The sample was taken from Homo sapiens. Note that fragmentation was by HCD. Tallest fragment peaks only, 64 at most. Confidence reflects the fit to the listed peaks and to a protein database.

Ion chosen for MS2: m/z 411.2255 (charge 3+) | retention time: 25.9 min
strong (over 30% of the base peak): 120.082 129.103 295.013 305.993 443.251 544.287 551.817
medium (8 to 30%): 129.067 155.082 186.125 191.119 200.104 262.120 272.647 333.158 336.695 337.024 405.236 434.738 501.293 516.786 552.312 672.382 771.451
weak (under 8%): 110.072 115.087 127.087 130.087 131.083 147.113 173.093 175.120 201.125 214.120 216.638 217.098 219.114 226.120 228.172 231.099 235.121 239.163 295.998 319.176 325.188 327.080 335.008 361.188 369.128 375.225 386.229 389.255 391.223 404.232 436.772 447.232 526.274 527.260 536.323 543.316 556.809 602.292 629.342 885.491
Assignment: GAAFNVKPQGSR
Estimated probability: 0.99
Alternative assignments: -
PTMs: none | Chemical formula: C53H86N18O16 | Monoisotopic mass: 1230.6469 Da | Error: +6.3 ppm | Backbone bonds with an ion: 9 of 11 | Protein: Mitochondrial intermediate peptidase (MIPEP, Q99797) | Organism: Homo sapiens | Neutral mass: 1230.655 Da
Annotation:
- immonium F, 120.082
- b2+, 129.067
- y1+, 175.120
- internal NV-CO, 186.125
- internal AF-CO, 191.119
- b3+, 200.104
- internal NV, 214.120
- internal AF, 219.114
- internal PQ, 226.120
- internal VK, 228.172
- internal FN, 262.120
- y5++, 272.647
- y3+, 319.176
- internal AFN, 333.158
- y6++, 336.695
- internal FNV, 361.188
- y7++, 386.229
- y8-NH3++, 434.738
- y8++, 443.251
- y4+, 447.232
- y9++, 516.786
- y5-H2O+, 526.274
- y5-NH3+, 527.260
- y5+, 544.287
- y6+, 672.382
- y7+, 771.451
- y8+, 885.491